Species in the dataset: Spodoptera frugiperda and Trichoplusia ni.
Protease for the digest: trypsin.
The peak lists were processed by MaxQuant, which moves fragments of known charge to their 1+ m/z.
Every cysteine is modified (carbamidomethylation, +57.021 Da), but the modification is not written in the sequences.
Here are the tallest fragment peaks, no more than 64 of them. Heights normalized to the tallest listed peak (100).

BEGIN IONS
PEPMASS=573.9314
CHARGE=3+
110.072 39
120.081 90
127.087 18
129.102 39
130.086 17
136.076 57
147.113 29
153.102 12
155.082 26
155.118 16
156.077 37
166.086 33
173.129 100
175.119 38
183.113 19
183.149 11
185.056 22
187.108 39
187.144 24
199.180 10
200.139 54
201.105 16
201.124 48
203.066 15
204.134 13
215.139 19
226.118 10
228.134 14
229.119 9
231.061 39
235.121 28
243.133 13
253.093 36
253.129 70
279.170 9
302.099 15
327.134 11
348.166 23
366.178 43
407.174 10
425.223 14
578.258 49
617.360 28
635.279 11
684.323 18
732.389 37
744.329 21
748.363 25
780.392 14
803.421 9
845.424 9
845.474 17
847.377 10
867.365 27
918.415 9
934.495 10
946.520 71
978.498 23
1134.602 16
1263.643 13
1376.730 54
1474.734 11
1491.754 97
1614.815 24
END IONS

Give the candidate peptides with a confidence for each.
HDIPDIGPMSEQFPH 99%

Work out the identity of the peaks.
120.081 -> F immonium, 253.129 -> y(2)+, 578.258 -> b(5)+, 366.178 -> b(3)+, 110.072 -> H immonium, 156.077 -> y(1)+, 253.093 -> b(2)+, 748.363 -> b(7)+, 348.166 -> b(3)-H2O+, 744.329 -> y(6)+, 845.424 -> b(8)+

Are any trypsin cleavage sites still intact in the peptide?
Zero.

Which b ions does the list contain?
b2, b3, b5, b7 and b8.